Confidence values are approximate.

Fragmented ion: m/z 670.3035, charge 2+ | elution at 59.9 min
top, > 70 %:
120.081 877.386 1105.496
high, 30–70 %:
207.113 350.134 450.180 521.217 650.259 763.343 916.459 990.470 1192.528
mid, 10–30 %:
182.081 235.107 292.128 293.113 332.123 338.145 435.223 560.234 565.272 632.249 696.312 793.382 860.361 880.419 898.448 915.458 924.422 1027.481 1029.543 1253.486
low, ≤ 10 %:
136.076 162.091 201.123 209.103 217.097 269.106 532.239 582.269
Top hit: FSDLNLEAHMY
Probability: 99%
Modified residues: none
Calculated monoisotopic mass: 1338.5914 Da
Precursor error: +0.8 ppm
Explained intensity: 76%
Bonds covered: 10 of 10
Protein match: Rab GTPase-activating protein 1-like (RABGAP1L, Q5R372)
Residues: 685-695
Organism: Homo sapiens
Observed mass: 1338.592 Da
Residues whose order the peaks leave open: none
Peak identities:
120.08 imm(F)
136.08 imm(Y)
182.08 y1
207.11 a2
209.10 internal AH
217.10 b2-H2O
235.11 b2
269.11 internal HM
332.12 b3-H2O
338.15 internal EAH
350.13 b3
450.18 y3
521.22 y4
560.23 b5-NH3
632.25 y5-H2O
650.26 y5
763.34 y6
860.36 y7-NH3
877.39 y7
990.47 y8
1027.48 b9
1105.50 y9
1192.53 y10

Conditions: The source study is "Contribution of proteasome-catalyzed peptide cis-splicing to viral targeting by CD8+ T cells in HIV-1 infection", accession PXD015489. Taxon: Homo sapiens. Experimental condition: strain: C8166; material: T cell line cells; treatment: uninfected; extract: HLA class I-bound peptides (W6/32 immunoprecipitation). The peptides were measured without protease digestion. The spectra were recorded on Orbitrap Fusion Lumos.